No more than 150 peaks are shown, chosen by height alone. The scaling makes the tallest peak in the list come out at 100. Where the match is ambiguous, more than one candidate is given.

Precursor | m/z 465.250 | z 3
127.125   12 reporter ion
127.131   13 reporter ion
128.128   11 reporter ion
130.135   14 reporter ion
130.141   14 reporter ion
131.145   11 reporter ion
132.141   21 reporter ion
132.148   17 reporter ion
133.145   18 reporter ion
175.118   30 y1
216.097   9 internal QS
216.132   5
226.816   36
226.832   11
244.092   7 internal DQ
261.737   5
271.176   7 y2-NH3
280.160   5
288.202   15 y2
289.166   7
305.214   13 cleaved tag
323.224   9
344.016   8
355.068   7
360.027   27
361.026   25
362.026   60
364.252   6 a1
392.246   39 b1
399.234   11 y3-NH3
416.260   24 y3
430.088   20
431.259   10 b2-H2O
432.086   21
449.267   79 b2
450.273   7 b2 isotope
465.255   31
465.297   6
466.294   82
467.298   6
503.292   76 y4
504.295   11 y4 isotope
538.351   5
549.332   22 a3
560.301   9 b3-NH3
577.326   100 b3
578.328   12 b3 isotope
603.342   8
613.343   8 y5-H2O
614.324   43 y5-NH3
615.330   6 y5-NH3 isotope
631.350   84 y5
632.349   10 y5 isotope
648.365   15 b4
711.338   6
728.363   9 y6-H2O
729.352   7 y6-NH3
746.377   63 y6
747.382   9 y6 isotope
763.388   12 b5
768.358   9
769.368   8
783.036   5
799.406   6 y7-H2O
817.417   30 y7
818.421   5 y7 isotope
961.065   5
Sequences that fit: {"(tmtpro)-SGQADQSQIR": "99%"}
Modified residues: a TMTpro tag on the N-terminus
Molecular formula: C50[13C]7H97N17[15N]2O21
Monoisotopic mass: 1392.7282 Da
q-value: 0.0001
Taxon: Bdellovibrio bacteriovorus

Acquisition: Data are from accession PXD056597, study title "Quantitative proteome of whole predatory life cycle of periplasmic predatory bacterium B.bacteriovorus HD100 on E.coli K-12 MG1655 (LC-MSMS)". Sampled organism(s): Bdellovibrio bacteriovorus HD100. Recorded for this sample: strain: HD100 and K-12 MG1655; material: cell pellet; genotype: wild type; medium: Ca/HEPES buffer. Digestion was done with trypsin. Instrument | Orbitrap Fusion Lumos.